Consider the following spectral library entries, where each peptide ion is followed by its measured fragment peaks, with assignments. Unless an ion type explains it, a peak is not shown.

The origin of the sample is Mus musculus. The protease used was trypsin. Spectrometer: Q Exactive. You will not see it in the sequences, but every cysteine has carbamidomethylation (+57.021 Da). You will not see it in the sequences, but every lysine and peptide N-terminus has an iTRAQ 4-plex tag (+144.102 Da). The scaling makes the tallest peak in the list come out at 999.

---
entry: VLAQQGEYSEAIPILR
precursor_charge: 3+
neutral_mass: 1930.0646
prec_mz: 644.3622
peak_list:
  101.071: 55  # immonium Q
  102.055: 100  # immonium E
  136.076: 647  # immonium Y
  145.108: 63  # intact tag
  158.092: 51  # y1-NH3
  175.119: 323  # y1
  183.149: 123  # int. IP-CO
  187.071: 105  # int. GE
  199.071: 52  # int. SE-H2O
  211.144: 112  # int. IP
  217.082: 106  # int. SE
  233.092: 70  # int. YS-H2O
  244.178: 101  # b1
  249.673: 94  # y4(2+)
  251.102: 45  # int. YS
  271.176: 96  # y2-NH3
  288.119: 106  # int. SEA
  288.203: 89  # y2
  315.130: 40  # int. QGE
  324.228: 68  # int. IPI
  357.262: 193  # b2
  400.304: 35  # a3
  401.287: 53  # y3
  428.299: 432  # b3
  451.182: 36  # int. YSEA
  481.313: 202  # y4-NH3
  498.340: 999  # y4
  528.363: 69  # a4
  556.358: 425  # b4
  611.424: 258  # y5
  682.461: 458  # y6
  684.415: 238  # b5
  724.412: 44  # b6-NH3
  741.438: 212  # b6
  793.498: 35  # y7-H2O
  811.504: 264  # y7
  842.484: 75  # a7
  853.454: 65  # b7-NH3
  870.481: 488  # b7
  880.526: 36  # y8-H2O
  898.536: 429  # y8
  1033.547: 69  # b8
  1061.599: 270  # y9
  1102.568: 35  # b9-H2O
  1247.661: 41  # y11
How sure: 99%